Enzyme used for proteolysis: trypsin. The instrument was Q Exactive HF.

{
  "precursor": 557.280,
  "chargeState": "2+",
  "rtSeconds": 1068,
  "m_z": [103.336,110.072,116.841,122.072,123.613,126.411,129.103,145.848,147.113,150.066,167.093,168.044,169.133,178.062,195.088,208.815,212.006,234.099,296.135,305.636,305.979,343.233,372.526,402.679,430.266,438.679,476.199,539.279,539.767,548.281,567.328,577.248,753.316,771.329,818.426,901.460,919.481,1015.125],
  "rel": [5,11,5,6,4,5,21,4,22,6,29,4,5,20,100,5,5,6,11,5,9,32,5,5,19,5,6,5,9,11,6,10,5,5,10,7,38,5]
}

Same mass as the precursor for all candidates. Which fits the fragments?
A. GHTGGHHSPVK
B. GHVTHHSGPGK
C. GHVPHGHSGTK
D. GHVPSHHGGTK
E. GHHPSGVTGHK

Answer: A (GHTGGHHSPVK). Per candidate, the matched b and y ions number 9 for A, 3 for B, 3 for C, 3 for D and 3 for E.

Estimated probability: 0.99
Fragment assignments: 110.072 = imm H, 129.103 = y1-H2O, 147.113 = y1, 167.093 = a2, 195.088 = b2, 296.135 = b3, 343.233 = y3, 430.266 = y4, 548.281 = precursor-H2O 2+, 567.328 = y5, 753.316 = b8-H2O, 771.329 = b8, 818.426 = y8, 901.460 = y9-H2O, 919.481 = y9